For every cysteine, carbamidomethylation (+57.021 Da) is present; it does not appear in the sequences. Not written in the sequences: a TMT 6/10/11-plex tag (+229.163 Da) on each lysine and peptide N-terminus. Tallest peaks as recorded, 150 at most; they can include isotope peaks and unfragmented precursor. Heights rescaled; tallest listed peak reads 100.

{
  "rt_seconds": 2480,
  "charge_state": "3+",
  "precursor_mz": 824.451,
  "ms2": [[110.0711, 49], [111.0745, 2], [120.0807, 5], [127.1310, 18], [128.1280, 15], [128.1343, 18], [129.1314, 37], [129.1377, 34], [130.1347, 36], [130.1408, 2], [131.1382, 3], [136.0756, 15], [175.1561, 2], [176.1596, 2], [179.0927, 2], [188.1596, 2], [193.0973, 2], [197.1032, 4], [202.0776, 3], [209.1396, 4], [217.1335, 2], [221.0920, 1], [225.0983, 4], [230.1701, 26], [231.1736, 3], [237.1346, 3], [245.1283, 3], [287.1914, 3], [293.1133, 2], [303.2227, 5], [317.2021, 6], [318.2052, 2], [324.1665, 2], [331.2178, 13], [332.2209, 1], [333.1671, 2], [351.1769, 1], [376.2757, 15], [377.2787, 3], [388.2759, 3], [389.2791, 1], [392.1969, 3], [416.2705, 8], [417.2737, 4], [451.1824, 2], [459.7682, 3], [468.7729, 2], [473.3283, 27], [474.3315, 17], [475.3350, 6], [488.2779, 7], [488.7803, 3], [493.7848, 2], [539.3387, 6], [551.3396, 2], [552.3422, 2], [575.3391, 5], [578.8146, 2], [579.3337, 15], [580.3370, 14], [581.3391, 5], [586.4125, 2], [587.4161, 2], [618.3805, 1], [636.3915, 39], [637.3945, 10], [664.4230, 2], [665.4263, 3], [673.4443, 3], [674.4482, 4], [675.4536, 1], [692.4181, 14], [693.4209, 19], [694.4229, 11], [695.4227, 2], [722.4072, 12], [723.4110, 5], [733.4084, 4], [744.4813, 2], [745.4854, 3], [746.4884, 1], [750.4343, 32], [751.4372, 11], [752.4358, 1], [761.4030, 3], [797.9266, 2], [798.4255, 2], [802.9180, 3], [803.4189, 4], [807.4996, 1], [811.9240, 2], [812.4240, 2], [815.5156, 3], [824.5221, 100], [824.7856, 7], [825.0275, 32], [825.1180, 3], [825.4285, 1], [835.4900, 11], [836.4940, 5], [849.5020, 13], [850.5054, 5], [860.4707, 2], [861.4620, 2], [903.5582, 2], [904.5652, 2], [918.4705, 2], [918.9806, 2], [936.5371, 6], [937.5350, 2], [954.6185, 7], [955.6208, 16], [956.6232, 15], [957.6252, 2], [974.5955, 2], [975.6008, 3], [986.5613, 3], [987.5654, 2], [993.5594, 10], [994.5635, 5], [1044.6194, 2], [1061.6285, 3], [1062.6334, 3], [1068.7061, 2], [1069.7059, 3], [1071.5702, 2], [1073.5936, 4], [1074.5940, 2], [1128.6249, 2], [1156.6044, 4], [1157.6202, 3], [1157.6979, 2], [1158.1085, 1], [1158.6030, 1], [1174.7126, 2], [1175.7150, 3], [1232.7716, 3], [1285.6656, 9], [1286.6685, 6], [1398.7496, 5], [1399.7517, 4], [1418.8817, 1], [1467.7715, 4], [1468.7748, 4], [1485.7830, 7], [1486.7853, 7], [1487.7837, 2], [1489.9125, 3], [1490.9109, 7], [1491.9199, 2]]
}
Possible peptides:
- TPFFITGYELSHVNPYK | 99%
Modified residues: only the fixed ones; Calculated mass: 2470.3302 Da; Explained intensity: 56%; From protein: 3',5'-cyclic-nucleotide phosphodiesterase (EU348_07400, A0A411DKX1); Precursor neutral mass: 2470.331 Da; Stretches of unproven order: P2-F3, Y8-E9
Explained peaks: 110.0711 (imm H), 111.0745 (imm H M+1), 120.0807 (imm F), 127.1310 (tag reporter), 128.1280 (tag reporter), 128.1343 (tag reporter), 129.1314 (tag reporter), 129.1377 (tag reporter), 130.1347 (tag reporter), 130.1408 (tag reporter), 131.1382 (tag reporter), 136.0756 (imm Y), 193.0973 (int(GY-CO)), 197.1032 (int(SH-CO)), 209.1396 (int(HV-CO)), 217.1335 (int(PF-CO)), 221.0920 (int(GY)), 225.0983 (int(SH)), 230.1701 (intact tag), 231.1736 (intact tag M+1), 237.1346 (int(HV)), 245.1283 (int(PF)), 293.1133 (int(YE)), 303.2227 (a1), 324.1665 (int(SHV)), 331.2178 (b1), 332.2209 (b1 M+1), 351.1769 (int(HVN)), 376.2757 (y1), 377.2787 (y1 M+1), 392.1969 (int(PFF)), 451.1824 (int(TGYE)), 493.7848 (y6^2+), 539.3387 (y2), 575.3391 (b3), 618.3805 (y3-H2O), 636.3915 (y3), 637.3945 (y3 M+1), 722.4072 (b4), 723.4110 (b4 M+1), 733.4084 (y4-NH3), 750.4343 (y4), 751.4372 (y4 M+1), 752.4358 (y4 M+2), 802.9180 (b12-H2O^2+), 803.4189 (b12-H2O^2+ M+1), 807.4996 (a5), 811.9240 (b12^2+), 812.4240 (b12^2+ M+1), 835.4900 (b5), 836.4940 (b5 M+1), 849.5020 (y5), 850.5054 (y5 M+1), 861.4620 (b13^2+), 936.5371 (b6), 937.5350 (b6 M+1), 986.5613 (y6), 987.5654 (y6 M+1), 993.5594 (b7), 994.5635 (b7 M+1), 1073.5936 (y7), 1074.5940 (y7 M+1), 1285.6656 (b9), 1286.6685 (b9 M+1), 1398.7496 (b10), 1399.7517 (b10 M+1), 1467.7715 (b11-H2O), 1468.7748 (b11-H2O M+1), 1485.7830 (b11), 1486.7853 (b11 M+1), 1487.7837 (b11 M+2)

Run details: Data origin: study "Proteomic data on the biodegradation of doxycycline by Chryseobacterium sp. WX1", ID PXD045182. The specimen is from Chryseobacterium sp. P567. Conditions of this sample: strain: WX1; material: cells; time: 24 h; medium: doxycycline degradation medium. For digestion, trypsin was used. MS instrument: Orbitrap Exploris 480 | fragmentation: HCD.